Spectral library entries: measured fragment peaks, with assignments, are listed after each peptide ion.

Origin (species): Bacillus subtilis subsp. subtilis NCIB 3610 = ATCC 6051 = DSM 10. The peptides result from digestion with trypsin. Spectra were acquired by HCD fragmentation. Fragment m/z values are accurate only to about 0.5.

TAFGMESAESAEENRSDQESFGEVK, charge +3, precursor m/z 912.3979
205.11 = 15.39
246.23 = 40.58 y2
257.14 = 10.42
261.12 = 14.76
275.07 = 9.46
276.16 = 14.86
279.09 = 16.36
285.10 = 12.49
288.05 = 9.38
318.13 = 9.54
343.17 = 10.62
350.19 = 19.32
359.22 = 8.84 b4-H2O
377.19 = 13.22 b4
398.20 = 14.58 y7++ or b8++
416.14 = 26.07
432.12 = 34.70 y4
433.07 = 10.60 y4 iso1
442.08 = 10.51
497.12 = 10.14
563.19 = 12.09 y10++
579.22 = 11.30 y5
606.23 = 63.56 b12++
634.24 = 100.00
666.23 = 21.30 y6
827.53 = 10.42 y14++
863.01 = 18.05 y15++
906.55 = 49.20
923.43 = 15.64 y8
971.12 = 31.24 y17++ or b18++
1006.34 = 16.17 y18++
1007.01 = 15.71
1041.14 = 17.56 y19-H2O++
1050.21 = 81.31 y19++
1105.86 = 25.87
1114.35 = 34.24 y20++
1115.08 = 38.04
1179.96 = 14.10 y21++
1180.74 = 12.55
1199.71 = 9.50 y22-H2O++
Certainty: 0.99

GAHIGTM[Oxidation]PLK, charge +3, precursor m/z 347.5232
209.22 = 14.33
211.14 = 26.69
220.84 = 15.37
223.22 = 22.52
234.13 = 55.22
237.93 = 12.27
246.56 = 14.89
248.11 = 22.41 b3-H2O
251.12 = 15.60
260.20 = 52.94 y2
266.14 = 63.51 b3
268.79 = 10.94
274.80 = 16.30
277.74 = 24.80
279.29 = 18.89
283.63 = 84.70
287.87 = 31.60
296.79 = 15.28
299.82 = 17.12
301.78 = 30.55
304.11 = 11.74
307.39 = 15.10
310.89 = 27.54
314.59 = 20.53
320.40 = 23.73
326.30 = 43.64
329.16 = 13.27
351.48 = 17.58
356.22 = 13.53
357.19 = 100.00 y3
358.22 = 15.54 y3 iso1
379.15 = 18.12 b4
415.92 = 14.12
424.92 = 26.69
436.17 = 14.91 b5
493.21 = 12.14
519.19 = 57.00
520.20 = 14.30
537.26 = 33.61 b6
598.28 = 21.07
Certainty: 0.98

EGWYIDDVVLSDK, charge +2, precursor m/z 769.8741
212.09 = 19.49
219.22 = 20.87
244.09 = 25.61 y2-H2O
249.16 = 23.43
251.16 = 33.98
262.17 = 19.89 y2
322.20 = 20.57
327.17 = 22.79
330.11 = 26.25
349.19 = 55.42 y3
350.17 = 22.81
355.12 = 44.46 b3-H2O
356.14 = 19.64
373.15 = 58.30 b3
374.18 = 20.98 b3 iso1
398.80 = 23.86
429.16 = 30.83
462.24 = 52.78 y4
463.25 = 30.88
490.23 = 26.66
508.11 = 18.36 a4
518.13 = 27.83 b4-H2O
561.17 = 33.52 y5
562.25 = 21.85
697.22 = 37.48
776.33 = 19.93
796.27 = 51.27
836.16 = 42.26
890.34 = 65.04 y8
891.37 = 100.00
914.65 = 24.29
915.25 = 31.81
1003.49 = 47.17 y9
1004.48 = 95.90
1005.58 = 29.42
1050.29 = 29.83
1053.57 = 26.00
1166.52 = 23.72 y10
1167.48 = 64.40
1168.48 = 18.15
Certainty: 0.99